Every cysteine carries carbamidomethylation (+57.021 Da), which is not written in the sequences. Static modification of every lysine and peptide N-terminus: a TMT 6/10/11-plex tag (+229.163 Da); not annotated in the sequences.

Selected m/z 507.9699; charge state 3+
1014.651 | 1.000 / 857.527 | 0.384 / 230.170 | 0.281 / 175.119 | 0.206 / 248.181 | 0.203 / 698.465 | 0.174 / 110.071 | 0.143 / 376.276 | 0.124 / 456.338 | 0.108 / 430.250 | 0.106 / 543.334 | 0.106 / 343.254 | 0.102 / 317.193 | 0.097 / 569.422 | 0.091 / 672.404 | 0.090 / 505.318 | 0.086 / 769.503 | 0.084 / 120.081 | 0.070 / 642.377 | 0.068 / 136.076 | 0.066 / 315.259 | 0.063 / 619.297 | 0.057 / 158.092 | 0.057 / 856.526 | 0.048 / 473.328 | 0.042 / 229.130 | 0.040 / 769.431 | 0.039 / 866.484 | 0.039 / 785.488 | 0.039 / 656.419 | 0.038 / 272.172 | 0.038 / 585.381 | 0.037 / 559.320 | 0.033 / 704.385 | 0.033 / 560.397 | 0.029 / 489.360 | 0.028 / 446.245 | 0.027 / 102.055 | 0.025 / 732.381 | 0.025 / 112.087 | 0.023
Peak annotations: 102.055 -> immonium E, 110.071 -> immonium H, 112.087 -> immonium R-NH3, 158.092 -> y1-NH3, 175.119 -> y1, 230.170 -> tag ion, 430.250 -> b2, 543.334 -> b3, 656.419 -> b4, 769.431 -> y7, 866.484 -> y8
Leading candidate: AELLPSGVTHLR
P(correct): 90%
Modified residues: only the fixed ones
Chemical formula: C65[13C]4H117N18[15N]O19
Calculated monoisotopic mass: 1520.8878 Da
Precursor mass error: +0.1 ppm
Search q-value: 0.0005
Protein match: Dual oxidase 1 (DUOX1, Q9NRD9)
Species: Homo sapiens
Precursor neutral mass: 1520.888 Da
Residues whose order the peaks leave open: A1-E2, S6-L11

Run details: Organism(s): Homo sapiens. The sample: material: esophageal biopsy; multiplexed: Barrett's esophagus, paired adjacent normal and non-Barrett's control biopsies. Digestion was done with trypsin. Tandem mass spectra were obtained on Q Exactive HF-X. These are deconvoluted peaks, so an ion of higher charge, the precursor included, can appear at its 1+ m/z.